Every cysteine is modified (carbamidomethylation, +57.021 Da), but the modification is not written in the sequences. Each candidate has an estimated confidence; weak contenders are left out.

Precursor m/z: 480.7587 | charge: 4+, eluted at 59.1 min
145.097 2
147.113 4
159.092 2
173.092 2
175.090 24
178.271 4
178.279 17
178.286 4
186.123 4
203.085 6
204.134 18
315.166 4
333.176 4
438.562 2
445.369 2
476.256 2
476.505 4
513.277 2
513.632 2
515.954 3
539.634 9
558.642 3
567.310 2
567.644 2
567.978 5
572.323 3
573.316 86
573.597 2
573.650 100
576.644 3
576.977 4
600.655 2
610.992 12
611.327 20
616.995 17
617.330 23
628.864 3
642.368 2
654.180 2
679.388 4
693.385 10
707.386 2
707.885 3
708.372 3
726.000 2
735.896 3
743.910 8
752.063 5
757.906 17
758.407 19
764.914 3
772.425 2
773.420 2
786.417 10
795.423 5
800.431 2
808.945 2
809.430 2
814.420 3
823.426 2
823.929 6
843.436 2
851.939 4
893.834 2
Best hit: AMTALARFRQAQLEEGK
Certainty: high, 90%
Modifications: none; Formula: C82H138N26O25S; Monoisotopic mass: 1919.0047 Da; Matched intensity: 60%; Cleavages seen: 7 of 16; Observed mass: 1919.006 Da
Ion assignments: 147.113 is y1 | 175.090 is a2 | 186.123 is y2-H2O | 203.085 is b2 | 204.134 is y2 | 315.166 is y3-H2O | 333.176 is y3 | 476.256 is prec-H2O^4+ | 476.505 is prec-NH3^4+ | 515.954 is y13^3+ | 539.634 is y14^3+ | 573.316 is y15^3+ | 573.650 is y15^3+ 13C | 616.995 is y16^3+ | 617.330 is y16^3+ 13C | 707.885 is y12-H2O^2+ | 708.372 is y12-NH3^2+ | 764.914 is y13-NH3^2+ | 773.420 is y13^2+ | 800.431 is y14-NH3^2+ | 808.945 is y14^2+

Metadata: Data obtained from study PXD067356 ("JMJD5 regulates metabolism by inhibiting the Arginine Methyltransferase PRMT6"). Organisms in this study: Homo sapiens and Mus musculus. Sample conditions: genotype: JMJD5 catalytically dead mutant. Digested with trypsin. Spectra were recorded on Orbitrap Fusion Lumos using HCD fragmentation.